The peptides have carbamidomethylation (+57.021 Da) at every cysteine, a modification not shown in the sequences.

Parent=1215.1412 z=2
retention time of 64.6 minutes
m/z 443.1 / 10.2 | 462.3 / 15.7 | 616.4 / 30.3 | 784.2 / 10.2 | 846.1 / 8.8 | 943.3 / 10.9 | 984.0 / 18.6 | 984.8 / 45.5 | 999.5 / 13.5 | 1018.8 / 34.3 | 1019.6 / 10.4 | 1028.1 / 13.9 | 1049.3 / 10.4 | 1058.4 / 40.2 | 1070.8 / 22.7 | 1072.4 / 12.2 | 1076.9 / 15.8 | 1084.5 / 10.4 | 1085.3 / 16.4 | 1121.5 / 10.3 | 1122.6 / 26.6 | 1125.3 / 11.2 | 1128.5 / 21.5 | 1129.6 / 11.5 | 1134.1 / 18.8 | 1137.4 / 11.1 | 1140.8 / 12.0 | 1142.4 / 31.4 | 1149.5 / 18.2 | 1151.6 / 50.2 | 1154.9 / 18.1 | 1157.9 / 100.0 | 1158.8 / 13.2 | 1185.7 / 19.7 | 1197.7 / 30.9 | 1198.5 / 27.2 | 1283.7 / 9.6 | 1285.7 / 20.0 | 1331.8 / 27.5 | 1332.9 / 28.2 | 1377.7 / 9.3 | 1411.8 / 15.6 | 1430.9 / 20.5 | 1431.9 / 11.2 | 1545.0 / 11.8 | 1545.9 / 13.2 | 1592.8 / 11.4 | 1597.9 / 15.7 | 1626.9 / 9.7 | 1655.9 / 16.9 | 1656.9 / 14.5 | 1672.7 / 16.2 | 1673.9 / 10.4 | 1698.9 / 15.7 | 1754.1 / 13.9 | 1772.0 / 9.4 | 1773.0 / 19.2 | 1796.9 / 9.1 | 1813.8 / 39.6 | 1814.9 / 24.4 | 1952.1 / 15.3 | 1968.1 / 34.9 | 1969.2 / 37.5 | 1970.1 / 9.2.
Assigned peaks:
1157.9,y21++
984.8,y18++
1058.4,y19++
1813.8,b17
1969.2,y18 isotope
1968.1,y18
1018.8,y9
1142.4,b21++
616.4,y5
1332.9,y12 isotope
1331.8,y12
1814.9,b17 isotope
1070.8,a10
1430.9,y13
1655.9,y15-NH3
1672.7,y15
1698.9,b16
462.3,b4
1597.9,b15
1411.8,b13
1656.9,y15-NH3 isotope
999.5,b9
1545.9,y14 isotope
1545.0,y14
1431.9,y13 isotope
1019.6,y9 isotope
1673.9,y15 isotope
1283.7,b12
1772.0,y16
1796.9,b17-NH3
Matches:
- DAKFPVVQNVNAQGETDKEVIK, confident
Modifications: none
Theoretical neutral mass: 2428.2598 Da
Precursor error: +3.3 ppm
Share of listed intensity explained: 57%
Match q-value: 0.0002
Residues the ladder does not order: A2-K3, P5-V6, N11-A12, G14-E15, K18-I21

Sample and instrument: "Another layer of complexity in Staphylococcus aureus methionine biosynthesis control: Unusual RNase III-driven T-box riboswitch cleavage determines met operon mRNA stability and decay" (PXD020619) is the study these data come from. The sample material stems from Staphylococcus aureus subsp. aureus str. Newman. The sample was digested using trypsin. The technique used to fragment the peptides was CID. Fragment m/z values are accurate only to about 0.5.